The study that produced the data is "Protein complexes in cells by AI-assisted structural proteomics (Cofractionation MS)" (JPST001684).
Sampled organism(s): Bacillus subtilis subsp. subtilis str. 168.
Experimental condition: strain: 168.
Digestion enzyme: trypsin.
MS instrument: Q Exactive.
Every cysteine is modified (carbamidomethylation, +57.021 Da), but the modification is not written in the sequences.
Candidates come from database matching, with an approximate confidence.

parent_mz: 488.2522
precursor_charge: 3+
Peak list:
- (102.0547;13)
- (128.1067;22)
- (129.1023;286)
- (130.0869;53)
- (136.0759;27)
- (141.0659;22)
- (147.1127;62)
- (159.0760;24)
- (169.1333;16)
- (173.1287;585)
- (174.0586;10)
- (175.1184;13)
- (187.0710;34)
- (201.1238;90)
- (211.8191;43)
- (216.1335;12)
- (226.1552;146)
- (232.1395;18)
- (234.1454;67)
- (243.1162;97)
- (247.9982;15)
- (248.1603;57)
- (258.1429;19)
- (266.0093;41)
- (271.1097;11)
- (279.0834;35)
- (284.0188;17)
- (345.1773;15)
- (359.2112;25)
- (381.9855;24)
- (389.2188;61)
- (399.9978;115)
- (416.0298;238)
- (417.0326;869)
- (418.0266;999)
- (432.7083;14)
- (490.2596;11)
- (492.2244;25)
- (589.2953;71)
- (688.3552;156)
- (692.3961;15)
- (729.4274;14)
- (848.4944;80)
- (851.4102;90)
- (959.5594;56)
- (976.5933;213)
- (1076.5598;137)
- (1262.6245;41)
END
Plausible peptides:
* SLGEPKYPVEESK (firm)
PTMs: none
Elemental formula: C65H103N15O23
Monoisotopic mass: 1461.7351 Da
Cleavages seen: 9 of 12
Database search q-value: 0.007
Protein: DNA-directed RNA polymerase subunit beta (rpoB, P37870)
Protein positions: 70-82
Order not shown by the fragments: S1-L2, P8-V9
Fragment annotation:
m/z 147.1127: y1
m/z 234.1454: y2
m/z 492.2244: y4
m/z 688.3552: y6
m/z 851.4102: y7
m/z 490.2596: y8 2+
m/z 1076.5598: y9
m/z 1262.6245: y11
m/z 201.1238: b2
m/z 258.1429: b3
m/z 129.1023: y1-H2O
m/z 130.0869: y1-NH3
m/z 216.1335: y2-H2O
m/z 345.1773: y3-H2O
m/z 173.1287: a2
m/z 389.2188: int PKY
m/z 102.0547: immonium E
m/z 136.0759: immonium Y